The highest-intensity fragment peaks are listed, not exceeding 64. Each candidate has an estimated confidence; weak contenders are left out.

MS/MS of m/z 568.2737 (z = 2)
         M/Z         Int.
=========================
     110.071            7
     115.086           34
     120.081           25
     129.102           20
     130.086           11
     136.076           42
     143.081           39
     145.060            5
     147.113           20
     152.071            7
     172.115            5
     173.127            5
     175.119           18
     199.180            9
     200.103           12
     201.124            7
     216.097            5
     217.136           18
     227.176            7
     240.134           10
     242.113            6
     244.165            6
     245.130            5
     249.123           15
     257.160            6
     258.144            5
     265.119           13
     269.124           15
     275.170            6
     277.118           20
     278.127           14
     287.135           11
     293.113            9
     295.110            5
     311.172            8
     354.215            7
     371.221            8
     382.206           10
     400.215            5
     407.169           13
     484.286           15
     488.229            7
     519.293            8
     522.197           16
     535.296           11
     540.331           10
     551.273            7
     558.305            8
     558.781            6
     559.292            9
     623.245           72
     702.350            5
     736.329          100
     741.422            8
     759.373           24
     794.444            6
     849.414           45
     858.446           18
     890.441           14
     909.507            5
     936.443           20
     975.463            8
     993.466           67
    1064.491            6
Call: AAGSLLTDECR 0.99
Calculated monoisotopic mass: 1134.5339 Da | Error: -0.9 ppm | Backbone bonds with an ion: 9 of 10 | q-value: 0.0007 | Protein match: ADP-ribose glycohydrolase MACROD1 (Macrod1, Q922B1) | Residues: 188-198 | Precursor neutral mass: 1134.533 Da | Residues the ladder does not order: none
Ions assigned: 736.329 = y6, 623.245 = y5, 993.466 = y9, 849.414 = y7, 143.081 = b2, 115.086 = a2, 936.443 = y8, 175.119 = y1, 522.197 = y4, 269.124 = b4-H2O, 278.127 = y2, 407.169 = y3, 200.103 = b3, 287.135 = b4, 240.134 = int GSL-H2O, 382.206 = b5-H2O, 199.180 = int LL-CO, 975.463 = y9-H2O, 201.124 = int SL, 488.229 = y9-H2O^2, 227.176 = int LL, 173.127 = int SL-CO, 400.215 = b5, 258.144 = int GSL, 145.060 = int GS, 216.097 = int AGS

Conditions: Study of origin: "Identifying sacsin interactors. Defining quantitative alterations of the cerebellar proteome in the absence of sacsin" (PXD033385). Organisms in this study: Homo sapiens and Mus musculus. Proteolysis was carried out with trypsin. Peptides were fragmented with HCD.